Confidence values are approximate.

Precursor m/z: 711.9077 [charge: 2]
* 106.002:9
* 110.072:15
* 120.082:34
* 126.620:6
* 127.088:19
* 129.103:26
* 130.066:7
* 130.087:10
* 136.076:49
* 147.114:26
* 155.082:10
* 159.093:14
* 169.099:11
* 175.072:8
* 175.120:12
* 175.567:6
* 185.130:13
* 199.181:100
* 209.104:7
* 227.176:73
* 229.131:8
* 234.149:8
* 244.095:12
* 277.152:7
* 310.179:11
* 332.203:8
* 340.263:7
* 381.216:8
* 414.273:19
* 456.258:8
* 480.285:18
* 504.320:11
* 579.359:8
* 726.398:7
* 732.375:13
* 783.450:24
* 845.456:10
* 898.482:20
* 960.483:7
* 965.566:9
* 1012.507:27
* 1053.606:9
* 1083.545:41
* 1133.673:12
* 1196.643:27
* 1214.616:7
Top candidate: LIIANDGFVGLYK
Chance of being right: 99%
Error: +6.3 ppm; Backbone bonds with an ion: 9 of 12; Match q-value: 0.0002; Taxon: Saccharomyces cerevisiae; Observed mass: 1421.801 Da; Stretches of unproven order: G7-F8, G10-L11
Fragment matches:
y1+	147.11
y2+	310.18
y4+	480.29
y5+	579.36
y7+	783.45
y8+	898.48
y9+	1012.51
y10+	1083.55
y11+	1196.64
b2+	227.18
b3+	340.26
y1-H2O+	129.10
y1-NH3+	130.09
a2+	199.18
int IA	185.13
immonium F	120.08
immonium Y	136.08

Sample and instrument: The sample was obtained from Saccharomyces cerevisiae. Sample details: material: mitochondria; genotype: fmp40 deletion; method: Orbitrap Exploris 480, DDA positive mode. Enzymatic digestion was performed using trypsin. Tandem mass spectra were obtained by HCD.